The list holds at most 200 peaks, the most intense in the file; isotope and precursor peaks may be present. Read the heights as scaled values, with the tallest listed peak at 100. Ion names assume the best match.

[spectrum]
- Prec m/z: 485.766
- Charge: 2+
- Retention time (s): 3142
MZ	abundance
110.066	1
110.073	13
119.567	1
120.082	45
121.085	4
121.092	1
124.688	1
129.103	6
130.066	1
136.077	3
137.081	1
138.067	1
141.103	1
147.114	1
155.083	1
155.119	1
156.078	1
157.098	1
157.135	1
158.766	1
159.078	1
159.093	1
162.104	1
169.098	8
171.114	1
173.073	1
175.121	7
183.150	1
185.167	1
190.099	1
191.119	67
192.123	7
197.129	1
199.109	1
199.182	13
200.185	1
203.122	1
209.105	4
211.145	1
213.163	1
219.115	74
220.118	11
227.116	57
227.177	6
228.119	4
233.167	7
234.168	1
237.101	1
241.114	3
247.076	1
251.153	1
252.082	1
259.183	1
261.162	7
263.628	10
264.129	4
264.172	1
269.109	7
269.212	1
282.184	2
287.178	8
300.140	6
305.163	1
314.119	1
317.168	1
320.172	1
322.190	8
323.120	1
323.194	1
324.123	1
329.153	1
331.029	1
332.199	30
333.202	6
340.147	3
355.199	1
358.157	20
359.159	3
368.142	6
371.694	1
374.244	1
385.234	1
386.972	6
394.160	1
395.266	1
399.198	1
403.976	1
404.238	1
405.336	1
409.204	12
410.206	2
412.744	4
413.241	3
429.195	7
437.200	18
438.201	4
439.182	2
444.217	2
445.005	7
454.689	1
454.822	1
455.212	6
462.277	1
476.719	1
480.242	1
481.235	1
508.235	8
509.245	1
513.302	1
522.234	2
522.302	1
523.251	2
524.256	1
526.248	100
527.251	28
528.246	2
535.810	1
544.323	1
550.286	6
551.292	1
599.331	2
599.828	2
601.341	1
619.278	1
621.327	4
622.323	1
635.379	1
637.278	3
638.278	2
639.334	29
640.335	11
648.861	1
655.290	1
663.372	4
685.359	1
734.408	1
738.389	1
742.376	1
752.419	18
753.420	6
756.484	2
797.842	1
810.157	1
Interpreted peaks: 110.073 imm. H | 120.082 imm. F | 121.085 imm. F+i | 141.103 int(PA-CO) | 169.098 int(PA) | 183.150 int(LP-CO) | 191.119 a2 | 192.123 a2+i | 199.182 int(IL-CO) | 200.185 int(IL-CO)+i | 209.105 y2-H2O | 211.145 int(LP) | 219.115 b2 | 220.118 b2+i | 227.116 y2 | 227.177 int(IL) | 228.119 y2+i | 233.167 int(FI-CO) | 234.168 int(FI-CO)+i | 241.114 int(MH-CO) | 261.162 int(FI) | 263.628 y5(2+) | 264.129 y5(2+)+i | 269.109 int(MH) | 282.184 int(LPA) | 300.140 int(PAM) | 320.172 y6(2+) | 332.199 b3 | 333.202 b3+i | 340.147 y3-H2O | 358.157 y3 | 359.159 y3+i | 374.244 int(FIL) | 395.266 int(ILPA) | 429.195 y4 | 437.200 int(PAMH) | 438.201 int(PAMH)+i | 526.248 y5 | 527.251 y5+i | 639.334 y6 | 640.335 y6+i | 752.419 y7 | 753.420 y7+i
Peptide candidates: {"AFILPAMHA": 0.99}
Formula: C46H71N11O10S
Theoretical neutral mass: 969.5106 Da
Explained intensity: 78%
From protein: Galactoside alpha-(1,2)-fucosyltransferase 1 (FUT1, P19526)
Species: Homo sapiens

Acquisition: Species sampled: Homo sapiens. MS/MS fragmentation: HCD.